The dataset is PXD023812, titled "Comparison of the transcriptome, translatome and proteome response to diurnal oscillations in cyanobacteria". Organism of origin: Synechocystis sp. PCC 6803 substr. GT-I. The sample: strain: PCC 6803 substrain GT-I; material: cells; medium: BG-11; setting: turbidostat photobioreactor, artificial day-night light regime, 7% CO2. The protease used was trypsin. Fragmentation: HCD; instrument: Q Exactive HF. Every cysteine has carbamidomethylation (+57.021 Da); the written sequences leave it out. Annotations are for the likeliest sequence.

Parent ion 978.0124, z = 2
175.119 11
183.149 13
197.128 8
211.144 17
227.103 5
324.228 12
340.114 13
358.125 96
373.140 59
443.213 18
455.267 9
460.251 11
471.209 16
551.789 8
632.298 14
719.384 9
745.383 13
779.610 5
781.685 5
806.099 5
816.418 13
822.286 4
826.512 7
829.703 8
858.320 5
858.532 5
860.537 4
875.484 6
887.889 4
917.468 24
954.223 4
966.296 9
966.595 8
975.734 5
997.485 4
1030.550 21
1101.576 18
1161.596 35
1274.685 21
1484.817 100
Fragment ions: y1 = 175.119 | y4 = 460.251 | y6 = 632.298 | y7 = 745.383 | y8 = 816.418 | y9 = 917.468 | y10 = 1030.550 | y11 = 1161.596 | y12 = 1274.685 | y14 = 1484.817 | b3 = 358.125 | b4 = 471.209 | b3-H2O = 340.114 | a4 = 443.213 | internal IP-CO = 183.149 | internal IP = 211.144 | internal IPI = 324.228 | internal PIIM = 455.267
Peptide candidates:
* [+26.0157]-ESDIPIIMLTALGDVADR | probable
Mass error: +1.1 ppm | Cleavages seen: 11 of 17